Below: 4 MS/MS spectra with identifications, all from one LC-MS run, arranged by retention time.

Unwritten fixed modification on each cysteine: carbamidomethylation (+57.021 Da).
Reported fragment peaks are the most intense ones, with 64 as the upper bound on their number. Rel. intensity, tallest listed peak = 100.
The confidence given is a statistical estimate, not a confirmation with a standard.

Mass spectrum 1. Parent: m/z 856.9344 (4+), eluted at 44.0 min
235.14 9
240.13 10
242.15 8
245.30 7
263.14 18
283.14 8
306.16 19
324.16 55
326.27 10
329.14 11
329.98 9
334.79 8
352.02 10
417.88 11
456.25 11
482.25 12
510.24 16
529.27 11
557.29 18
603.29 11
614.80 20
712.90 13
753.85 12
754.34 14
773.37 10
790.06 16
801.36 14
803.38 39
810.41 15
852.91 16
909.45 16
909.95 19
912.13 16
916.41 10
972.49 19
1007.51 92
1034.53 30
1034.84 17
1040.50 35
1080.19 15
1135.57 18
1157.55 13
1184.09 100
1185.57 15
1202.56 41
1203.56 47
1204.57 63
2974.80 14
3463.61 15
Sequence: SVHWYQQKPGQAPVLVVYDDSDRPSGIPER as its M+1 isotope (fairly confident)
Theoretical neutral mass: 3422.7008 Da | Source protein: Immunoglobulin lambda variable 3-21 (IGLV3-21, P80748) | Protein positions: 50-79 | Protein's organism: Homo sapiens | Neutral mass: 3423.708 Da (M+1 peak)
Assignments:
1184.09  y22^2+
1007.51  y18^2+
324.16  b3
803.38  y14^2+
1040.50  b8-NH3
1034.53  y19-NH3^2+
614.80  y11^2+
909.95  y16^2+ isotope
306.16  b3-H2O
557.29  y10^2+
1135.57  y21^2+
263.14  internal-VY
852.91  y15^2+
510.24  b4
909.45  y16^2+
801.36  b6
753.85  y13^2+
529.27  b8^2+
456.25  y8^2+
773.37  a6
235.14  internal-VY-CO
283.14  internal-PGQ

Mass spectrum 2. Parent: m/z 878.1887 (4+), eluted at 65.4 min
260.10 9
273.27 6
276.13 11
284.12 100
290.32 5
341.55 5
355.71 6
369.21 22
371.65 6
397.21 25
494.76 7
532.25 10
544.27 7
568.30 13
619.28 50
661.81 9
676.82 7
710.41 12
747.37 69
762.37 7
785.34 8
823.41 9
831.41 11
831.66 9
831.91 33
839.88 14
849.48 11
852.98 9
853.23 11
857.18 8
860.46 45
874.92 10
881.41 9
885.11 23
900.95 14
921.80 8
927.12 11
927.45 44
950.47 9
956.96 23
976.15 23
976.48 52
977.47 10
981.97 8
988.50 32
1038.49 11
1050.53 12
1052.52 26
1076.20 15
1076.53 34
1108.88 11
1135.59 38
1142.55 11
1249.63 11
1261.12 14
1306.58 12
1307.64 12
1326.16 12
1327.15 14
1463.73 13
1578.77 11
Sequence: SVPADIFQMQATTRYPGAYYIFQIKSGNEGR as its M+1 isotope (fairly confident)
Theoretical neutral mass: 3507.7245 Da | Source protein: Fibulin-5 (FBLN5, Q9UBX5) | Protein positions: 360-390 | Protein's organism: Homo sapiens | Neutral mass: 3508.726 Da (M+1 peak)
Assignments:
284.12  internal-PAD
747.37  y7
976.48  y25^3+ isotope
619.28  y6
860.46  y8
1135.59  y10
988.50  y9
397.21  internal-PADI
976.15  y25^3+
1261.12  b22^2+
568.30  y10^2+
1463.73  y25^2+
1326.16  y23^2+
927.12  y24^3+
532.25  y5
823.41  y14^2+
981.97  y17^2+
494.76  y9^2+
544.27  internal-PADIF

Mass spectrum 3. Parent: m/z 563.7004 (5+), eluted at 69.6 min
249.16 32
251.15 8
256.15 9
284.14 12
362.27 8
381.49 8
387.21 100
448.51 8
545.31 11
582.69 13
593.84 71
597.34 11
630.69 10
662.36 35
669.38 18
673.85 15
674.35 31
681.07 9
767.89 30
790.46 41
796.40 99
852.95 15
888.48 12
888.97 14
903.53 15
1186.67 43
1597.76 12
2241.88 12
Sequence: IYGKWYNLAIGSTCPWLKKIMDR as its M+1 isotope (fairly confident)
Theoretical neutral mass: 2812.4557 Da | Source protein: Protein AMBP (AMBP, P02760) | Protein positions: 40-62 | Protein's organism: Homo sapiens | Neutral mass: 2813.466 Da (M+1 peak)
Assignments:
796.40  y13^2+
593.84  y9^2+
1186.67  y9
790.46  y6
662.36  y5
249.16  a2
674.35  y10^2+ isotope
767.89  y12^2+
852.95  y14^2+
903.53  y7
673.85  y10^2+
284.14  internal-PW
545.31  y8^2+

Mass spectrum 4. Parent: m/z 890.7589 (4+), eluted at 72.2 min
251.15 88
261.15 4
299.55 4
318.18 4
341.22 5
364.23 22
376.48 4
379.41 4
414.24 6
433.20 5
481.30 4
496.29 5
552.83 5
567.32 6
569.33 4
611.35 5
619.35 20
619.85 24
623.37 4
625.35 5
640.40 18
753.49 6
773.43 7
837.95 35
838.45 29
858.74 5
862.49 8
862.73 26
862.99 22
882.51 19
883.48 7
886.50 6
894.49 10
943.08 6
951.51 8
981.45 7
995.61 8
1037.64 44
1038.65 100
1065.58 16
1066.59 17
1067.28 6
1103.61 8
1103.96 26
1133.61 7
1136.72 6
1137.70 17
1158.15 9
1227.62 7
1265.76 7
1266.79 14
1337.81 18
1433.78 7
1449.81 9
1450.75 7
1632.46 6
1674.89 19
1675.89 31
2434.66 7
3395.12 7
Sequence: LHLEGNKLQVLGKDLLLPQPDLRYLFLN[Deamidated]GNK (fairly confident)
Theoretical neutral mass: 3558.9926 Da | Source protein: Leucine-rich alpha-2-glycoprotein (LRG1, P02750) | Protein positions: 217-247 | Protein's organism: Homo sapiens | Neutral mass: 3559.006 Da
Assignments:
251.15  b2
1675.89  y14
838.45  y14^2+
1103.96  y29^3+
862.73  y30^4+ isotope
619.85  y10^2+
364.23  b3
862.99  y30^4+ 2nd isotope
1065.58  y18^2+
1158.15  y20^2+
951.51  y16^2+
862.49  y30^4+
1450.75  y12
773.43  b14^2+
414.24  internal-LGKD
886.50  prec-NH3^4+
943.08  b17^2+
433.20  y4
611.35  y10-NH3^2+
341.22  internal-LQV
623.37  b11^2+
318.18  y3
261.15  y2

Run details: The sample was sourced from Homo sapiens. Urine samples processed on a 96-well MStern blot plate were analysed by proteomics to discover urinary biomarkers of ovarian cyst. Experimental condition: material: urine; method: MStern blot, Q Exactive, 75 min gradient, DDA. Digestion was done with trypsin. Precursors were fragmented using HCD.